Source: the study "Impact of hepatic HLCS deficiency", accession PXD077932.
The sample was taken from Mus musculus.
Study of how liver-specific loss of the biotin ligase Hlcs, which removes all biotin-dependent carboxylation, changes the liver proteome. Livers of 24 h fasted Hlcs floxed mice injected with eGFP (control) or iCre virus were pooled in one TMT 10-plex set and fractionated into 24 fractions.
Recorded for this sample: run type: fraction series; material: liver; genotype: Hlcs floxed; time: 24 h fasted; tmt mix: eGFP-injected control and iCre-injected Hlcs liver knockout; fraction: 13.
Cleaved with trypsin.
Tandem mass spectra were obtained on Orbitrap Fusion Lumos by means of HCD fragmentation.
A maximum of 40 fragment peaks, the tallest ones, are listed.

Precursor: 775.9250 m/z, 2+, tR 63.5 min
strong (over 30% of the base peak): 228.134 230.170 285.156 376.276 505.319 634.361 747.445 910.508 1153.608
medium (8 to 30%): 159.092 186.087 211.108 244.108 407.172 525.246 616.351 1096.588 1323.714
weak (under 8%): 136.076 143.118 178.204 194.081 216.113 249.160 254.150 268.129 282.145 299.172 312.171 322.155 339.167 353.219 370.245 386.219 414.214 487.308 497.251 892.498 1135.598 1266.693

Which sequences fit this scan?
VQGIGWYLEEK[+229.1629], high

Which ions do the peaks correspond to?
y5 at 910.508 | y4 at 747.445 | y3 at 634.361 | y7 at 1153.608 | b3 at 285.156 | y2 at 505.319 | y1 at 376.276 | b2 at 228.134 | intact tag at 230.170 | y6 at 1096.588 | W immonium at 159.092 | internal-GW at 244.108 | y9 at 1323.714 | b2-NH3 at 211.108 | y3-H2O at 616.351 | internal-QG at 186.087 | internal-GWY at 407.172 | internal-GW-CO at 216.113 | Y immonium at 136.076 | internal-QGI at 299.172 | b3-NH3 at 268.129 | y8 at 1266.693 | y2-H2O at 487.308 | y5-H2O at 892.498 | internal-GIGW at 414.214 | y7-H2O at 1135.598

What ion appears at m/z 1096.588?
The peak at m/z 1096.588 belongs to y6, i.e. the last 6 residues (WYLEEK), charge 1+.

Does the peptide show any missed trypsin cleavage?
Missed sites: 0.

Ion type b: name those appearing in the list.
b2 and b3.